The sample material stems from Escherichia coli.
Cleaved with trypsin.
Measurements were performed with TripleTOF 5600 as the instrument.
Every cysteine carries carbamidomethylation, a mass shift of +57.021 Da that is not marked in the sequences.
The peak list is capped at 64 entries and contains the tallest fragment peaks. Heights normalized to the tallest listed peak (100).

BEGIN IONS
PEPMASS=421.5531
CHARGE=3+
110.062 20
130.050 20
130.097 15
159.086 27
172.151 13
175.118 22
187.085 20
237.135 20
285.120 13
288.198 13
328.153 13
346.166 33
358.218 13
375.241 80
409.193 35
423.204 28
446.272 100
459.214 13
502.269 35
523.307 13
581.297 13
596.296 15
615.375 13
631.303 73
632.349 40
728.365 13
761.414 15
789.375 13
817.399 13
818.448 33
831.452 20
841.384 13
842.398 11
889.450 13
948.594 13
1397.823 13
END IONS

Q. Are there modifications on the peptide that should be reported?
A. No, none to report.

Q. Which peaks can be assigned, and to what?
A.
y1 +R 175.118
y2 +L 288.198
y3 +S 375.241
y4 +A 446.272
y5 +W 632.349
y10++ 596.296
b3 +AHH 346.166
b6 +VGE 631.303
b7++ +W 409.193
b3-H2O 328.153
internal HV 237.135

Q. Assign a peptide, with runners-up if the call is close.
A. AHHVGEWASLR
Probability correct: 0.99
Alternative assignments: none